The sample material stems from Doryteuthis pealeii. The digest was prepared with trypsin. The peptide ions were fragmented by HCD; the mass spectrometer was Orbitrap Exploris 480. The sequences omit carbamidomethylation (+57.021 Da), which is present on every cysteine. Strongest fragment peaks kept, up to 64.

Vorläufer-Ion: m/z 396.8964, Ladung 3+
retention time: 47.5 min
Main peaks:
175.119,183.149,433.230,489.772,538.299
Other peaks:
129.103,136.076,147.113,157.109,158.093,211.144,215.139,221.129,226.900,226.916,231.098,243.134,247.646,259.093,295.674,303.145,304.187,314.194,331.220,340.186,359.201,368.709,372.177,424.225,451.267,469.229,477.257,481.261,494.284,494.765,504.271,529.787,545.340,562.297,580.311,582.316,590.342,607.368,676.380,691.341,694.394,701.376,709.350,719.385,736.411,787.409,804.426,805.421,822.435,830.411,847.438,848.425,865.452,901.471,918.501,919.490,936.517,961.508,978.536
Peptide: IPIEELYRR
Match confidence: 99%
Alternatives: none close
Modified residues: none; Error: +0.9 ppm; Intensity explained: 87%; Bonds covered: 8 of 8; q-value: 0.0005; Neutral mass: 1187.667 Da
Assignments: y1 (175.119) | y2 (331.220) | y3 (494.284) | y3 2+ (247.646) | y4 (607.368) | y4 2+ (304.187) | y5 (736.411) | y5 2+ (368.709) | y6 (865.452) | y6 2+ (433.230) | y7 (978.536) | y7 2+ (489.772) | y8 2+ (538.299) | y8 3+ (359.201) | b2 (211.144) | b5 (582.316) | y1-H2O (157.109) | y1-NH3 (158.093) | y2-NH3 (314.194) | y3-NH3 (477.257) | y4-NH3 (590.342) | y4-NH3 2+ (295.674) | y5-NH3 (719.385) | y6-H2O (847.438) | y6-NH3 (848.425) | y6-H2O 2+ (424.225) | y7-NH3 (961.508) | y7-NH3 2+ (481.261) | y8-NH3 2+ (529.787) | a2 (183.149) | internal-IE-CO (215.139) | internal-EE-CO (231.098) | internal-IE (243.134) | internal-EE (259.093) | internal-PIE (340.186) | internal-IEE (372.177) | internal-PIEE (469.229) | internal-ELYR (562.297) | Imm-Y (136.076)